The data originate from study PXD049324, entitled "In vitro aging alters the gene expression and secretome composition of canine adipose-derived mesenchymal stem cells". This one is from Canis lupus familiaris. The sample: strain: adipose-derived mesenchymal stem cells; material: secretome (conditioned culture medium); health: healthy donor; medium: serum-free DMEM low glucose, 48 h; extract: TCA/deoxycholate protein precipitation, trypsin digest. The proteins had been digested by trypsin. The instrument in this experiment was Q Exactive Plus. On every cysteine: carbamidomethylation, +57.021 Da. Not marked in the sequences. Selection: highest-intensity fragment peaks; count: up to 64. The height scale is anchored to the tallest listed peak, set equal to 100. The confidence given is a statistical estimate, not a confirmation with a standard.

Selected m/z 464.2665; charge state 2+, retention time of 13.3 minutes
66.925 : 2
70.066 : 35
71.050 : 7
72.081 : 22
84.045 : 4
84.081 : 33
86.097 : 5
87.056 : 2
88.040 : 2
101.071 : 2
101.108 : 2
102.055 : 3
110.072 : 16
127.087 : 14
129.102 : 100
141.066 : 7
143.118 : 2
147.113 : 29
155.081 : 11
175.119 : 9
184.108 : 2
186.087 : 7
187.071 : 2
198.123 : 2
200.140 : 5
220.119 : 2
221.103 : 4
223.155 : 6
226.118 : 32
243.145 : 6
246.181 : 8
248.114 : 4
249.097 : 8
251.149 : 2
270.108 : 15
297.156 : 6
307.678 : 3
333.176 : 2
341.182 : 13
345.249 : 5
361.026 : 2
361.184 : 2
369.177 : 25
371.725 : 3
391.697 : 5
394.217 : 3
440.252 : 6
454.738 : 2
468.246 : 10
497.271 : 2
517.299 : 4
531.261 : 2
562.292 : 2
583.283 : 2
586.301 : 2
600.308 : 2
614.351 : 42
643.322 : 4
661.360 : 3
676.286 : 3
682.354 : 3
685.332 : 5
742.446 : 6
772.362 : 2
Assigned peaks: y1-H2O = 129.102 | y6 = 614.351 | imm(P) = 70.066 | imm(K-NH3) = 84.081 | b5-NH3²⁺ = 226.118 | y1 = 147.113 | int. PGDV = 369.177 | imm(V) = 72.081 | int. PGD = 270.108 | int. PGDVV = 468.246 | y2 = 246.181 | b2 = 186.087 | b3-NH3 = 297.156 | y7 = 742.446 | y3 = 345.249 | y5 = 517.299 | y6²⁺ = 307.678 | y7²⁺ = 371.725 | b7 = 682.354 | b6 = 583.283 | imm(N) = 87.056 | imm(K) = 101.108 | imm(D) = 88.040
Top hit: ANKPGDVVK [0.99]
PTMs: none; Formula: C40H70N12O13; Calculated mass: 926.5185 Da; Precursor error: -0.1 ppm; Explained intensity: 68%; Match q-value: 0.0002